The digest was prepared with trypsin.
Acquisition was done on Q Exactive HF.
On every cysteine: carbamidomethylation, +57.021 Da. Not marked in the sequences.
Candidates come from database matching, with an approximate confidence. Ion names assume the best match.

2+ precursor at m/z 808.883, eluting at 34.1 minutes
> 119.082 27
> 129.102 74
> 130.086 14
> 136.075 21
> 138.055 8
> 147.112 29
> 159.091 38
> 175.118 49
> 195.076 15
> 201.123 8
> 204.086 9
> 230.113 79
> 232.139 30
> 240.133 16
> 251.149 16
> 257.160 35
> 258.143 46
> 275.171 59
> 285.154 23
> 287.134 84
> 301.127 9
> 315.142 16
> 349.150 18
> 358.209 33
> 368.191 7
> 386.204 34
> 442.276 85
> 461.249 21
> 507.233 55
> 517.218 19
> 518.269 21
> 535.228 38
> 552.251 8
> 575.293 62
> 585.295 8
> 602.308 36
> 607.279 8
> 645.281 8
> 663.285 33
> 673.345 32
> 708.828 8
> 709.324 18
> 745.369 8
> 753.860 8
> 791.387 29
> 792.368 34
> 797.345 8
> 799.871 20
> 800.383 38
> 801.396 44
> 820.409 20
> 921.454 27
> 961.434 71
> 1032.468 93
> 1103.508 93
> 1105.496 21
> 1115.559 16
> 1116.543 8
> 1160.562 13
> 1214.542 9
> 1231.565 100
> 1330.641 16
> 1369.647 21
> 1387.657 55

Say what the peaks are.
mz,ion
175.12,y1 +R
232.14,y2 +G
442.28,y4 +PL
602.31,y5 +C
673.35,y6 +A
801.40,y7 +Q
961.43,y8 +C
1032.47,y9 +A
1103.51,y10 +A
552.25,y10²⁺
1231.57,y11 +Q
1330.64,y12 +V
1387.66,y13 +G
230.11,b2 +TQ
287.13,b3 +G
386.20,b4 +V
585.30,b6 +QA
1214.54,y11-NH3
368.19,b4-H2O
358.21,a4
799.87,precursor-H2O²⁺
285.15,internal-QGV

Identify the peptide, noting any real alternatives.
TQGVQAACQACPLGR
ID confidence: near certain, 99%

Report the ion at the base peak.
The ion observed at m/z 1231.565 is y11. It represents the last 11 residues (QAACQACPLGR), charge 1+.

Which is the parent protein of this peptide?
Sushi, von Willebrand factor type A, EGF and pentraxin domain-containing protein 1 (A0A7M7T946), residues 3258 to 3272 (not unique: other genes encoding it, 1).